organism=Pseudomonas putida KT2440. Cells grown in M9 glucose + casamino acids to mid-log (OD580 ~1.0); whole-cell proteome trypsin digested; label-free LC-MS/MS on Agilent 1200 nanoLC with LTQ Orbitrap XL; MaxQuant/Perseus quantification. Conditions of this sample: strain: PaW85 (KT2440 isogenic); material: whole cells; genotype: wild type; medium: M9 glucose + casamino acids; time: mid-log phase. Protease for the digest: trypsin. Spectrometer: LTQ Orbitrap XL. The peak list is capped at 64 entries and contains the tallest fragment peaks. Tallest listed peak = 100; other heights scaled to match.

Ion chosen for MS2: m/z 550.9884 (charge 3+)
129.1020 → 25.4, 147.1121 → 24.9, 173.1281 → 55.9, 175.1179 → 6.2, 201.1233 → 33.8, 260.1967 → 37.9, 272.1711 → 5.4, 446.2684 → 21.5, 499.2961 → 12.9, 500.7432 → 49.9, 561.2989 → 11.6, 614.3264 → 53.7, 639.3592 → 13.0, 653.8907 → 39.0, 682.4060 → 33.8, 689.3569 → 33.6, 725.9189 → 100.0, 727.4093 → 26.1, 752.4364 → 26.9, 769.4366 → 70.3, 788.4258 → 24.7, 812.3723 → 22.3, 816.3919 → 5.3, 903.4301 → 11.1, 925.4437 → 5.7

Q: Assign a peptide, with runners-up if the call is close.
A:
* LSSGPAAALRLPAGELK: fairly high, 90%

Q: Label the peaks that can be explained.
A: 147.1121: y1 | 260.1967: y2 | 653.8907: y13++ | 682.4060: y14++ | 725.9189: y15++ | 769.4366: y16++ | 201.1233: b2 | 129.1020: y1-H2O | 173.1281: a2
Likely interfering peptide: GRGPVATILVQDGTLR (3+, m/z 551.65): 175.1179: y1 | 446.2684: y4 | 561.2989: y5 | 639.3592: b7 | 689.3569: y6 | 752.4364: b8 | 788.4258: y7